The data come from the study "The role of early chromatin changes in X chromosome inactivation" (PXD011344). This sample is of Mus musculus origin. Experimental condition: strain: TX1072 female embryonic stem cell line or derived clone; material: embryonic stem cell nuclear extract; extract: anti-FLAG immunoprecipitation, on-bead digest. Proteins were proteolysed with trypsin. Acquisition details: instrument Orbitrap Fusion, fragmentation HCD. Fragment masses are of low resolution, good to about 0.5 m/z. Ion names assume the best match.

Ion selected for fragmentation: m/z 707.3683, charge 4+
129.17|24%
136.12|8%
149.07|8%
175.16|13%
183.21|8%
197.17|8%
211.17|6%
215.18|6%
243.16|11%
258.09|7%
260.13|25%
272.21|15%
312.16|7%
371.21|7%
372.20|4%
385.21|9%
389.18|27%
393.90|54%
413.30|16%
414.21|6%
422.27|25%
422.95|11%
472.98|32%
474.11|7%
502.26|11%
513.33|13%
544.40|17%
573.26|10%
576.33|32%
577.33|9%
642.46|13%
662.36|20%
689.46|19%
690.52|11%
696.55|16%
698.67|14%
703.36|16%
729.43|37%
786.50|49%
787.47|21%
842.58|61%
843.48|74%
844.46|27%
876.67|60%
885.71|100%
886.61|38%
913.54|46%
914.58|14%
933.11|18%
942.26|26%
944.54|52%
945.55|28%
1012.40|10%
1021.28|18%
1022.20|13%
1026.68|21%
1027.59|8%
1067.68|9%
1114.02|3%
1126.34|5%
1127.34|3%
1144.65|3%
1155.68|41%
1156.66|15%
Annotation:
175.16	y1
312.16	y2
413.30	y3
576.33	y4
689.46	y5
786.50	y6
393.90	y6²⁺
843.48	y7
422.27	y7²⁺
944.54	y8
472.98	y8²⁺
1144.65	y10
696.55	b12²⁺
885.71	b16²⁺
942.26	b17²⁺
662.36	b18³⁺
1021.28	b19²⁺
1126.34	b21²⁺
876.67	b16-H2O²⁺
933.11	b17-H2O²⁺
642.46	a6
513.33	a5 or y14³⁺
136.12	imm Y
414.21	y3 iso1
577.33	y4 iso1
690.52	y5 iso1
787.47	y6 iso1
844.46	y7 iso1
945.55	y8 iso1
Proposed sequence: KLLEGEETRFSTFSGSITGPLYTHR, very high, 99%
Mods: none | Theoretical neutral mass: 2825.4348 Da | Mass error: +3.3 ppm | Intensity explained: 58% | Protein: Neurofilament medium polypeptide (Nefm, P08553)